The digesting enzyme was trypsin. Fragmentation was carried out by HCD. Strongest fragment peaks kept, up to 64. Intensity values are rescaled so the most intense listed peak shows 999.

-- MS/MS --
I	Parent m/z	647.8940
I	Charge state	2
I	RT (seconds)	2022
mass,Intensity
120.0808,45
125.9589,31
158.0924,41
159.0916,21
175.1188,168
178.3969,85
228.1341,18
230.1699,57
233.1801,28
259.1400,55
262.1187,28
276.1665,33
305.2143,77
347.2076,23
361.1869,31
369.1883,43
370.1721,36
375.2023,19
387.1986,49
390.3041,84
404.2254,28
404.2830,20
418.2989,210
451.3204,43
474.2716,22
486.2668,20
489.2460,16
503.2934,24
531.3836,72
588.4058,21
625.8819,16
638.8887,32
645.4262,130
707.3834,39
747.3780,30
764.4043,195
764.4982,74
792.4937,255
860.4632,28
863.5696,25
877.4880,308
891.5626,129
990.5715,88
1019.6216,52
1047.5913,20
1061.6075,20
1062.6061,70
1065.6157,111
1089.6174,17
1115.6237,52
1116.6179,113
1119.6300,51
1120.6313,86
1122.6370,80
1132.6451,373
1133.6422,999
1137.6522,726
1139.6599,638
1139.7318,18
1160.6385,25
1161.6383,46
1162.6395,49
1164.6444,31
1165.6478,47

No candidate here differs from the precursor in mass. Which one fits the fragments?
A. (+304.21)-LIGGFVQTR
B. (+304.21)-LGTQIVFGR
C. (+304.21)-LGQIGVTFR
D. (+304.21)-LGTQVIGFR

A fits best.

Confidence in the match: 0.99
Identified fragments: 175.1188 (y1+), 276.1665 (y2+), 404.2254 (y3+), 503.2934 (y4+), 707.3834 (y6+), 764.4043 (y7+), 877.4880 (y8+), 418.2989 (b1+), 531.3836 (b2+), 588.4058 (b3+), 645.4262 (b4+), 792.4937 (b5+), 891.5626 (b6+), 1019.6216 (b7+), 158.0924 (y1-NH3+), 259.1400 (y2-NH3+), 387.1986 (y3-NH3+), 486.2668 (y4-NH3+), 747.3780 (y7-NH3+), 860.4632 (y8-NH3+), 390.3041 (a1+), 764.4982 (a5+), 863.5696 (a6+), 638.8887 (precursor-H2O++), 228.1341 (int. IGG), 262.1187 (int. GGF), 361.1869 (int. GGFV), 375.2023 (int. FVQ), 120.0808 (immonium F), 305.2143 (whole tag)